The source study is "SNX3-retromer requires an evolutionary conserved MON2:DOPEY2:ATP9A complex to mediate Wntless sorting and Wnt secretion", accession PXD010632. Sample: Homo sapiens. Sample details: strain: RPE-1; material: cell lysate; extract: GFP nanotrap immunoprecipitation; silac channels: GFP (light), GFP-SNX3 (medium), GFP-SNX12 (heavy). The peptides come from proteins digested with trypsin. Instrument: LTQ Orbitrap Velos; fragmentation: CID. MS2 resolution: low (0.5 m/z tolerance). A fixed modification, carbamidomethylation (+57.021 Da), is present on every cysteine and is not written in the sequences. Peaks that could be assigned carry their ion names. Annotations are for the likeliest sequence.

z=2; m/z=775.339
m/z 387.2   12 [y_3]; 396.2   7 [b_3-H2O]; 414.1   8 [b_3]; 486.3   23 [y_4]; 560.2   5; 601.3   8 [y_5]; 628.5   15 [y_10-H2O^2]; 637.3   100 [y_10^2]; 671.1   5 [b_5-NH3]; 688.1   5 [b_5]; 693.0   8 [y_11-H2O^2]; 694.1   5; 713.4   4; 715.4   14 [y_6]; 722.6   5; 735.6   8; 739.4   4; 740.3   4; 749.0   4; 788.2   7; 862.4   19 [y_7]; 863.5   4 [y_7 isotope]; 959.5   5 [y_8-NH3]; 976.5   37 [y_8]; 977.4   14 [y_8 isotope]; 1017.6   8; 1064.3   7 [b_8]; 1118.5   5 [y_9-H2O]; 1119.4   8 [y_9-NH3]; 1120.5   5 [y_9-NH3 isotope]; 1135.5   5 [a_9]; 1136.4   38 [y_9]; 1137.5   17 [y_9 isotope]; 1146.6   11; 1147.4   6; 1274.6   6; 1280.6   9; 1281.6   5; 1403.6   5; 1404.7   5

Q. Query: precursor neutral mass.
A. With 1.00728 as the proton mass, (m/z − 1.00728) × 2 = 1548.663 Da.

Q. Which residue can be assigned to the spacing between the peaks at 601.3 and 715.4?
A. Subtraction gives 114.1, which matches the residue mass of asparagine (N) (114.0).

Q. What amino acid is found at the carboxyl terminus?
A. Arginine, i.e. R.

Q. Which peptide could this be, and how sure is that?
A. FEHCNFNDVTTR[Label:13C(6)15N(4)] - near certain

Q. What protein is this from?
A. CD59 glycoprotein (CD59, P13987), residues 67 to 78.